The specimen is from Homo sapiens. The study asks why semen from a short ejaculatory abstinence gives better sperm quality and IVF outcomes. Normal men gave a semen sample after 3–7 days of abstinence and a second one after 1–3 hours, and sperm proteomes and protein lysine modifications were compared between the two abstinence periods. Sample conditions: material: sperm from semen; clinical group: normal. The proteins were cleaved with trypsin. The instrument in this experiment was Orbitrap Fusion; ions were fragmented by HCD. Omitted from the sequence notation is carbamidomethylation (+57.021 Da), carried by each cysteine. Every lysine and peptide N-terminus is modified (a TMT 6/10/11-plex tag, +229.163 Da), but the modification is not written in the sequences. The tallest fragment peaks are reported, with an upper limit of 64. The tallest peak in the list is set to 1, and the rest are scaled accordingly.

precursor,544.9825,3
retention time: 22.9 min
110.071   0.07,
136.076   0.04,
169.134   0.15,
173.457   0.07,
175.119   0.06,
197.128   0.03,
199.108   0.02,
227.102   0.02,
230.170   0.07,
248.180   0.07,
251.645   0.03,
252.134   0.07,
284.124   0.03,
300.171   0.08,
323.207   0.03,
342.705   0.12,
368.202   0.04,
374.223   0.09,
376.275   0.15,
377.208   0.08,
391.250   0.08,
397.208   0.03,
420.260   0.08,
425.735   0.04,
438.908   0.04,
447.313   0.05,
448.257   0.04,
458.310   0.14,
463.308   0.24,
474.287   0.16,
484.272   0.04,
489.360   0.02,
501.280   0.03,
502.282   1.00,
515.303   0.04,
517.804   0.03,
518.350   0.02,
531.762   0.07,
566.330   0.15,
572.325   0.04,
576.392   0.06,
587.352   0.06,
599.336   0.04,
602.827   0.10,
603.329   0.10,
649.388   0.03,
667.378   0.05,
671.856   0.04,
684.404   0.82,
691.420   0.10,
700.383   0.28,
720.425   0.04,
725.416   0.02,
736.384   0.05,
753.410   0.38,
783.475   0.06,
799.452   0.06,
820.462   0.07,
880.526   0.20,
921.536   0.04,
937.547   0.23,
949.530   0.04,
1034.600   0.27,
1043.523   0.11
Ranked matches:
1. GSQPPGPVPEGLIR - 0.99
Formula: C70[13C]4H122N19[15N]O21 | Calculated monoisotopic mass: 1631.9198 Da | Intensity explained: 66% | Bond coverage: 10 of 13 | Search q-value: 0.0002 | Source protein: Glutathione S-transferase omega-2 (GSTO2, Q9H4Y5) | Residues: 12-25 | Neutral mass: 1631.926 Da | Stretches of unproven order: G1-S2, G11-I13
Fragment ions: 169.134 is int PV-CO | 175.119 is y1 | 197.128 is int PV | 199.108 is int PE-CO | 227.102 is int PE | 230.170 is tag ion | 252.134 is int PPG | 284.124 is int PEG | 342.705 is y6^2 | 374.223 is b2 | 397.208 is int PEGL | 448.257 is int PPGPV | 458.310 is y4 | 474.287 is a3 | 484.272 is b3-H2O | 502.282 is b3 | 517.804 is y10^2 | 566.330 is y11^2 | 587.352 is y5 | 599.336 is b4 | 667.378 is y6-NH3 | 684.404 is y6 | 725.416 is a6 | 736.384 is b6-NH3 | 753.410 is b6 | 783.475 is y7 | 880.526 is y8 | 921.536 is a8 | 937.547 is y9 | 949.530 is b8 | 1034.600 is y10